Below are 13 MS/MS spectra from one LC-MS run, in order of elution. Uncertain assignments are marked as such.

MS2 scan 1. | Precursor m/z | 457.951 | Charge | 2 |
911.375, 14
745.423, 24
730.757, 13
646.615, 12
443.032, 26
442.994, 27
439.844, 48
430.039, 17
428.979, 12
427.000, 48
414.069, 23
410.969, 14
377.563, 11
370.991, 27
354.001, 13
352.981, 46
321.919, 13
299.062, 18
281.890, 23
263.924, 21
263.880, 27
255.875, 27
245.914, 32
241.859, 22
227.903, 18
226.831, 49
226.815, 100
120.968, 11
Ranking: unknown

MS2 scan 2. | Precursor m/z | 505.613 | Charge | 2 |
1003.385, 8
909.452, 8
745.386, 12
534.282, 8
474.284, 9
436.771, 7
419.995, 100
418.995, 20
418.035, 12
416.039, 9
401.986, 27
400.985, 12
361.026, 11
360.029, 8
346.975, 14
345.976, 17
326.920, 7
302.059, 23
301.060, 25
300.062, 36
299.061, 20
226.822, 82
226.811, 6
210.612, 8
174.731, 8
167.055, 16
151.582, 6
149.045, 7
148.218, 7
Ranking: unknown

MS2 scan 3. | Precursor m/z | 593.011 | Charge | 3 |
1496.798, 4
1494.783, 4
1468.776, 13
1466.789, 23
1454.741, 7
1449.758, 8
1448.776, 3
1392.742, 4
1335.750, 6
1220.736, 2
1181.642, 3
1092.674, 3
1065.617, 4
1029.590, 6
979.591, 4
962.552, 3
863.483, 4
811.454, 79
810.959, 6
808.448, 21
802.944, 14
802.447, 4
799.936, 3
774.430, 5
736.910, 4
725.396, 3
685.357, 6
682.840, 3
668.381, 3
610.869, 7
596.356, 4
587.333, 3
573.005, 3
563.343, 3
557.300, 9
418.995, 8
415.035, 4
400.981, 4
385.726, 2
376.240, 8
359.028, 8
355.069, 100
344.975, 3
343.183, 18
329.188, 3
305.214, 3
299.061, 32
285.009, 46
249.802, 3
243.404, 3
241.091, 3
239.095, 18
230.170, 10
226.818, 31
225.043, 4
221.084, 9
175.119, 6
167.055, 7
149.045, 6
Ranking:
* [TMTpro]-HDQIVESGK[TMTpro]R: high
Fragment annotation: y1 = 175.119; cleaved tag = 305.214; b3^2+ = 343.183; y4^2+ = 376.240; b2 = 557.300; prec-NH3^3+ = 587.333; y8^2+ = 610.869; y9^2+ = 668.381; b3 = 685.357; y5-NH3 = 863.483; y6-NH3 = 962.552; y6 = 979.591; y7 = 1092.674; y8 = 1220.736; y9 = 1335.750

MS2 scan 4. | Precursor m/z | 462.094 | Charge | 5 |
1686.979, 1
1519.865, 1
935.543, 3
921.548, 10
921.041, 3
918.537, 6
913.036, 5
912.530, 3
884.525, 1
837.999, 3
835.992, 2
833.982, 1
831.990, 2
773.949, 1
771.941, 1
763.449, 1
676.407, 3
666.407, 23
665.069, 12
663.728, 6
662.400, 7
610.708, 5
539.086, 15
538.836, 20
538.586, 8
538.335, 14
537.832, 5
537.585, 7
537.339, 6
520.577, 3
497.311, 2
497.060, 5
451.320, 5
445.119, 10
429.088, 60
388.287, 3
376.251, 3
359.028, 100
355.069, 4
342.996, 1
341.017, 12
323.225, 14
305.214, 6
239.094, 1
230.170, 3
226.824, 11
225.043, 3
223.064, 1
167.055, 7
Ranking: unidentified

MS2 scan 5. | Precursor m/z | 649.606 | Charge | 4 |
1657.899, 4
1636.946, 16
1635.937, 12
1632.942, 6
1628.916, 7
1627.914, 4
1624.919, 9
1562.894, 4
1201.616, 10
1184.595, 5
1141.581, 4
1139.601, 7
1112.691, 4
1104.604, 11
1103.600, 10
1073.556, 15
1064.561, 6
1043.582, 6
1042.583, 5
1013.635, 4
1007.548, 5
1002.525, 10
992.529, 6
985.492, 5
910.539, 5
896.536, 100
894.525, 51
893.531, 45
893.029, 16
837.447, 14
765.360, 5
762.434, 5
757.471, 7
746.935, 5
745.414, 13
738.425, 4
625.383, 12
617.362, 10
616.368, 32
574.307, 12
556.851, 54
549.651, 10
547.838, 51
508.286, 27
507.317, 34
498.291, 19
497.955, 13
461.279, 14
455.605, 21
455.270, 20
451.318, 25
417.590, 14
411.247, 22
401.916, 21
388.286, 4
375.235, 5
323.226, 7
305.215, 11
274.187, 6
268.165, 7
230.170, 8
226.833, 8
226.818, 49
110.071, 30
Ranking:
* [TMTpro]-LEK[TMTpro]DHYQAQEQLESLR: high
Fragment annotation: Imm-H = 110.071; cleaved tag = 305.215; y3 = 375.235; b5^3+ = 411.247; b7^3+ = 508.286; b4^2+ = 547.838; b5^2+ = 616.368; y5 = 617.362; y6 = 745.414; y8-NH3 = 985.492; y8 = 1002.525; y9 = 1073.556; y10-NH3 = 1184.595; y10 = 1201.616

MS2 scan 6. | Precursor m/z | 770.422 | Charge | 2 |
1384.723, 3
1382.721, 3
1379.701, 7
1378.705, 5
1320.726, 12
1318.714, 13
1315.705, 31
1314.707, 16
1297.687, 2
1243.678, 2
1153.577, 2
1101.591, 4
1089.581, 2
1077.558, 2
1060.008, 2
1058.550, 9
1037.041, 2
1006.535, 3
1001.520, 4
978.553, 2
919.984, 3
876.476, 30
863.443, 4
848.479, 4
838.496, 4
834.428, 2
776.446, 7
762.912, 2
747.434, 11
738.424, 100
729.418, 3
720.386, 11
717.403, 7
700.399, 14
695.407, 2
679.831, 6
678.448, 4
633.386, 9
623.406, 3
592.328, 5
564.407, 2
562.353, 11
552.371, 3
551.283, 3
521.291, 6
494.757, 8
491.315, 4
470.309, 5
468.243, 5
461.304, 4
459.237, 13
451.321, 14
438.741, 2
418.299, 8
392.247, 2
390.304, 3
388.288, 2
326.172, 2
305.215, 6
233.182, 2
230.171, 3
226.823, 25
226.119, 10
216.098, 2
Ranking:
* [TMTpro]-LGSVDTEM[Oxidation]VIR: high
Fragment annotation: cleaved tag = 305.215; a1 = 390.304; b1 = 418.299; y4-CH4SO = 470.309; b3 = 562.353; y6-CH4SO = 700.399; prec-CH4SO^2+ = 738.424; b5 = 776.446; b7 = 1006.535; y10-CH4SO = 1058.550; b8-CH4SO = 1089.581; b8 = 1153.577

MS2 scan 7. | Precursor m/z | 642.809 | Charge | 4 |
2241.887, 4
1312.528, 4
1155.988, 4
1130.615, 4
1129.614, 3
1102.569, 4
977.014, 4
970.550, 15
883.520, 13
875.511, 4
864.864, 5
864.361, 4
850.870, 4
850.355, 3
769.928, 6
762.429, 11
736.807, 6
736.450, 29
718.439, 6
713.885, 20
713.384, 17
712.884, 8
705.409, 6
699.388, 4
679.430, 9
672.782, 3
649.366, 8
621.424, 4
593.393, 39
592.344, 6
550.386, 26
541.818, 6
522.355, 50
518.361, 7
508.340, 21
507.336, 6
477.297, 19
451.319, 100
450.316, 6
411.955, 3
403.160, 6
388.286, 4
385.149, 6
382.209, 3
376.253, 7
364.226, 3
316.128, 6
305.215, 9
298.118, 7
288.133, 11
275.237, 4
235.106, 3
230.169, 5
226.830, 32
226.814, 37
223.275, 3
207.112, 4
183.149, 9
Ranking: not identified

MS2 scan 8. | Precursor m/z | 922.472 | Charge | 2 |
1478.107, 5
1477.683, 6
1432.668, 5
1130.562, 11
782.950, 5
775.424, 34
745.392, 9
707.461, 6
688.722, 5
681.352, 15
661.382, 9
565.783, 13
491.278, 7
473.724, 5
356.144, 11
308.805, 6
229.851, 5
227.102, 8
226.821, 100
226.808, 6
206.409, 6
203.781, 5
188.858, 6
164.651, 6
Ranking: no reliable match

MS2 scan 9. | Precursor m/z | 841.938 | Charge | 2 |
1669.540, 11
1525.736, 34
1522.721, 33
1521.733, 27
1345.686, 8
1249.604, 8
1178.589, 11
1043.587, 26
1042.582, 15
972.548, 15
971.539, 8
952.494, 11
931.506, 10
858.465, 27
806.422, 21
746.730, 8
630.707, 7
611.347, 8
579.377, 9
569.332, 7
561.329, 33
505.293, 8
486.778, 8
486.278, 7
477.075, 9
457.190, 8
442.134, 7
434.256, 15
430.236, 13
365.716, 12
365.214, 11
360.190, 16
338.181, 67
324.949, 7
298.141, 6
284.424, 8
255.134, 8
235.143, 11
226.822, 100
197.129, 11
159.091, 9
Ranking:
* [TMTpro]-EAPESLLWDYR: moderate
Fragment annotation: Imm-W = 159.091; internal-APE = 298.141; y2 = 338.181; b1 = 434.256; b2 = 505.293; b6 = 931.506; y7 = 952.494; y9 = 1178.589; y10 = 1249.604; b9 = 1345.686

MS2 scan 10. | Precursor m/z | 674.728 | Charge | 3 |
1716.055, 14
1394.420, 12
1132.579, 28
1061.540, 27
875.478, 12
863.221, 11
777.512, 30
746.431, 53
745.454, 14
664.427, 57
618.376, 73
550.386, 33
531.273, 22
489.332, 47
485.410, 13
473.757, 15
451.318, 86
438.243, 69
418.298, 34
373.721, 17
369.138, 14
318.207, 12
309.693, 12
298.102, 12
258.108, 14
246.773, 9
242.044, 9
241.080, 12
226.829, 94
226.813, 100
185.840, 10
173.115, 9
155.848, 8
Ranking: no reliable match

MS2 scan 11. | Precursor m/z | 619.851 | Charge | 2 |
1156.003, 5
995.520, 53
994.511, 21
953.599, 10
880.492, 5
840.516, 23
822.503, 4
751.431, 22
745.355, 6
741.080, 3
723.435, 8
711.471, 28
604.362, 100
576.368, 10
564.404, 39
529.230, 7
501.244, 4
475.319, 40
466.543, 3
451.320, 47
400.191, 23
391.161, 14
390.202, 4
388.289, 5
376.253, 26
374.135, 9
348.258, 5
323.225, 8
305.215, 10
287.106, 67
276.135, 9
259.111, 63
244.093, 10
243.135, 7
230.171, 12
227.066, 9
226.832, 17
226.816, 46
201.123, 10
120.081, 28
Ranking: not identified

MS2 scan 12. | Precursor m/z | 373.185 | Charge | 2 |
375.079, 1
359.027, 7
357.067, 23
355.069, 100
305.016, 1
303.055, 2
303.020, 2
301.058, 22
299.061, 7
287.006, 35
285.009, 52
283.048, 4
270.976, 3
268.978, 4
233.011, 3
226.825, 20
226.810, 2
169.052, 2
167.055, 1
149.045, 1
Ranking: no peptide assigned

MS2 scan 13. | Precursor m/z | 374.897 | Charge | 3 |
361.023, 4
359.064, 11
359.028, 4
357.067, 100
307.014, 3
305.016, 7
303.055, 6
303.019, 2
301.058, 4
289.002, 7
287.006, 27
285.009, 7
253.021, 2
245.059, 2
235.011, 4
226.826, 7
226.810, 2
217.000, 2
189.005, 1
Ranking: no reliable match

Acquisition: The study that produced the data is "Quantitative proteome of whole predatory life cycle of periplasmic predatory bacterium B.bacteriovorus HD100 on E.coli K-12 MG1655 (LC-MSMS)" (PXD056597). Material from Bdellovibrio bacteriovorus HD100 was analysed. The sample was digested using trypsin. The instrument in this experiment was Orbitrap Fusion Lumos.